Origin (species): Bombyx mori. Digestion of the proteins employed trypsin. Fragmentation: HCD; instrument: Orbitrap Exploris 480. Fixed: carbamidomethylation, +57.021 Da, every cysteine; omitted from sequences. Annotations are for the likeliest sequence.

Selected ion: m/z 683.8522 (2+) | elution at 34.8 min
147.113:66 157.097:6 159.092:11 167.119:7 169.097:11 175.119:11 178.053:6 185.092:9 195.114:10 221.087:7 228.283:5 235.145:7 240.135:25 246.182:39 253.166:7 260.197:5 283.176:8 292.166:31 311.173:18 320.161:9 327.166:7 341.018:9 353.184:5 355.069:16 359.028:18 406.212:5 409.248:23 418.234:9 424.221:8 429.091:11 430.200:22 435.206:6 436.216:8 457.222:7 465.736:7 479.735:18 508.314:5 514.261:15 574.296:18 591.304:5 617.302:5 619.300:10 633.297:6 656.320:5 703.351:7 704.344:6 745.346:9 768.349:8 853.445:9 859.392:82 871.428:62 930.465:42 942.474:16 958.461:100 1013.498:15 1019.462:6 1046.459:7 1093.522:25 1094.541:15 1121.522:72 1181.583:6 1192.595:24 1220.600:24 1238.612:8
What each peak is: 147.113 is y1 +K; 246.182 is y2 +V; 409.248 is y3 +Y; 508.314 is y4 +V; 853.445 is y8; 514.261 is b4; 745.346 is b7 +SSG; 859.392 is b8 +N; 430.200 is b8²⁺; 958.461 is b9 +V; 479.735 is b9²⁺; 1121.522 is b10 +Y; 1220.600 is b11 +V; 253.166 is b2-NH3; 930.465 is a9; 1192.595 is a11
Leading candidate: IREDSSGNVYVK
Conf.: 99%
Chemical formula: C58H95N17O21 | Monoisotopic mass: 1365.6888 Da | Share of listed intensity explained: 51% | Bond coverage: 6 of 11 | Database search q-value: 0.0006 | Precursor neutral mass: 1365.690 Da | Residues whose order the peaks leave open: I1-D4, S5-G7